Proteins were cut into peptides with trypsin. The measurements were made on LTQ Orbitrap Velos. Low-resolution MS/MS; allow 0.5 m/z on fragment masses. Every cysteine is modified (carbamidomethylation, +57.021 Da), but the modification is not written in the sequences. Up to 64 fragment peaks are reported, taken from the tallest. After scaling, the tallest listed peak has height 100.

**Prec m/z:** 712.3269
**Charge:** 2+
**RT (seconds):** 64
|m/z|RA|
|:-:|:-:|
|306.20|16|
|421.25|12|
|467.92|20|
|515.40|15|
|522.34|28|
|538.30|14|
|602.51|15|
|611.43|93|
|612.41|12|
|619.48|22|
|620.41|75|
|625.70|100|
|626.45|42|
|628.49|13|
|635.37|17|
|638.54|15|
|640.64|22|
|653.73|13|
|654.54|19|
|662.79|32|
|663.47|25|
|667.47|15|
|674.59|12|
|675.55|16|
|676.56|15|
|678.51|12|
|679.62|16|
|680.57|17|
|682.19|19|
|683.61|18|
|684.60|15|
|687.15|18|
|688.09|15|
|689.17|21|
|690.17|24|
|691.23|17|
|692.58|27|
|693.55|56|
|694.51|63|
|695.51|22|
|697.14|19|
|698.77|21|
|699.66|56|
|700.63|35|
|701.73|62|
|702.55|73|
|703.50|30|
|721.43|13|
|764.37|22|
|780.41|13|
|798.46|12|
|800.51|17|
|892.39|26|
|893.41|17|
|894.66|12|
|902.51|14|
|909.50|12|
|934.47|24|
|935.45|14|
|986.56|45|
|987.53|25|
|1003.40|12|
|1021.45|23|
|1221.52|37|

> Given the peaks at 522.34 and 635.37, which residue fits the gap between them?
Gap of 113.03 observed, consistent with residue mass 113.08 for leucine or isoleucine (L/I).

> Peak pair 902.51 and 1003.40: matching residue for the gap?
The match is threonine (T): gap 100.89, residue mass 101.05.

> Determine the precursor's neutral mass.
Computed: 1422.639 Da. Method: (m/z − 1.00728) × 2.

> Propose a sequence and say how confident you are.
AIW[+31.9898]EQELTDMR
Probability correct: 90%

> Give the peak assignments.
306.20 y2+, 421.25 y3+, 522.34 y4+, 620.41 y9++, 635.37 y5+, 764.37 y6+, 892.39 y7+, 893.41 y7+ isotope, 902.51 b7+, 1003.40 b8+, 1021.45 y8+